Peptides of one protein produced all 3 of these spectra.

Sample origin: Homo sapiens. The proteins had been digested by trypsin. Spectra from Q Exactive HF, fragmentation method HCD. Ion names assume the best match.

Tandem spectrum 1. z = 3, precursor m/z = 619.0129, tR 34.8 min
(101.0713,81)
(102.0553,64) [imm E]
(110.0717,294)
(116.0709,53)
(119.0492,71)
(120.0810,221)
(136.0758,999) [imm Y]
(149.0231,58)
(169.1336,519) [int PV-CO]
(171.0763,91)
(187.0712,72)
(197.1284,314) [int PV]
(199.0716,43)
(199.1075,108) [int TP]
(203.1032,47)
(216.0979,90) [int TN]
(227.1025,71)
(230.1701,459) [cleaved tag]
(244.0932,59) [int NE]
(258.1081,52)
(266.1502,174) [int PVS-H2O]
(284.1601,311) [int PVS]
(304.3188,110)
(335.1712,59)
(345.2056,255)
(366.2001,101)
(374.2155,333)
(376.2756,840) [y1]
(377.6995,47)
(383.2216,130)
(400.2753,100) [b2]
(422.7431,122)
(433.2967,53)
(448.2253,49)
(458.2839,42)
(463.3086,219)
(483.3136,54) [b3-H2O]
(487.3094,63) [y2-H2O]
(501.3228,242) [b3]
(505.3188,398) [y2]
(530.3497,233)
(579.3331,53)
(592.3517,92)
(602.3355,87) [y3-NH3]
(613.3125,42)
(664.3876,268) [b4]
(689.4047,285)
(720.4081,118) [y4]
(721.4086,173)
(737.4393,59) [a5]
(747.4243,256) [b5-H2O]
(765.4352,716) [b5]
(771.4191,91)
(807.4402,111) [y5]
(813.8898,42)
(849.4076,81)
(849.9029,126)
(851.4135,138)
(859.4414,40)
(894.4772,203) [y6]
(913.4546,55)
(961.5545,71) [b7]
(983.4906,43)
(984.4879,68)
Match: [TMT6plex]-GITYTPVSSTNEK[TMT6plex]
Posterior probability: 99%

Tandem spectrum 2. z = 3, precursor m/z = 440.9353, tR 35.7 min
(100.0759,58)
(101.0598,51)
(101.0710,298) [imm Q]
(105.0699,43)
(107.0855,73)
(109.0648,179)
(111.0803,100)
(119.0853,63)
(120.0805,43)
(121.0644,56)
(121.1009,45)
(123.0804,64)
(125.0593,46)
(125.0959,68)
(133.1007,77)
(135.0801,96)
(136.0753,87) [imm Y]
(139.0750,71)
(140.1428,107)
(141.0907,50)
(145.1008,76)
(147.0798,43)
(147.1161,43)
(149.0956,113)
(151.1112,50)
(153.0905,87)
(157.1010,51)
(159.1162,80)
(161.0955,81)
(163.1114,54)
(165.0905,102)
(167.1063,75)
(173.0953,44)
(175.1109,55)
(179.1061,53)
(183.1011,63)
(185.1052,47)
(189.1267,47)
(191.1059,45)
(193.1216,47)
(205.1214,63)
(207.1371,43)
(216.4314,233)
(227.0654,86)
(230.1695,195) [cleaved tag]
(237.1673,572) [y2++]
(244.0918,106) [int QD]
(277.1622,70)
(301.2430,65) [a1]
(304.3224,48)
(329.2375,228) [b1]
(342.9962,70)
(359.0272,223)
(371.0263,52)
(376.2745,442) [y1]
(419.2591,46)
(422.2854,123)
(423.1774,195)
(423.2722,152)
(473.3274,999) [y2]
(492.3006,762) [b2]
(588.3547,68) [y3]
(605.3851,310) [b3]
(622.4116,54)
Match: [TMT6plex]-VYIQDPK[TMT6plex]
Posterior probability: 98%

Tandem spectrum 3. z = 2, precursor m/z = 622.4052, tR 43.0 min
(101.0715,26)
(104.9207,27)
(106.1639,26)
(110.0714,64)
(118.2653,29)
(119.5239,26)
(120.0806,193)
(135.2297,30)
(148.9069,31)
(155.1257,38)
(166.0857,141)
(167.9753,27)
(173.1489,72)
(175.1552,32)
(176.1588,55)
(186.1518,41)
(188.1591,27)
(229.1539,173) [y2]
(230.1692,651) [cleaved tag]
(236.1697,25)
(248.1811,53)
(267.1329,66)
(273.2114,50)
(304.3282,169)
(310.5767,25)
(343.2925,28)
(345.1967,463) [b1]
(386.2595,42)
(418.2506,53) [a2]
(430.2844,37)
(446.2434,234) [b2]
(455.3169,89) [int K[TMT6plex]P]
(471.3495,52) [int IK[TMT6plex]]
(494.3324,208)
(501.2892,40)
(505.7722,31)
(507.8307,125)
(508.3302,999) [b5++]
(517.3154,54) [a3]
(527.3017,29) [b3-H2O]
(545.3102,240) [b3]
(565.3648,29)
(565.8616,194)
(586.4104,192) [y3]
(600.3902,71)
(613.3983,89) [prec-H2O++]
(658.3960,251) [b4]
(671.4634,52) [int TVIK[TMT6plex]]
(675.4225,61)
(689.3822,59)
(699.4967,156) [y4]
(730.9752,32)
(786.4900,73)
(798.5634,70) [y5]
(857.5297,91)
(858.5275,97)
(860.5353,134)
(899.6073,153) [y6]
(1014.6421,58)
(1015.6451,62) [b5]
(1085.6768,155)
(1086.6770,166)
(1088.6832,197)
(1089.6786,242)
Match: [TMT6plex]-DTVIK[TMT6plex]PL
Posterior probability: 95%

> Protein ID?
Alpha-2-macroglobulin (A2M, P01023).

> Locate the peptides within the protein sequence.
VYIQDPK (165-171), GITYTPVSSTNEK (652-664), DTVIKPL (897-903).

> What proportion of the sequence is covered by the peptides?
The protein has 1474 residues and they cover 27 of them (2%).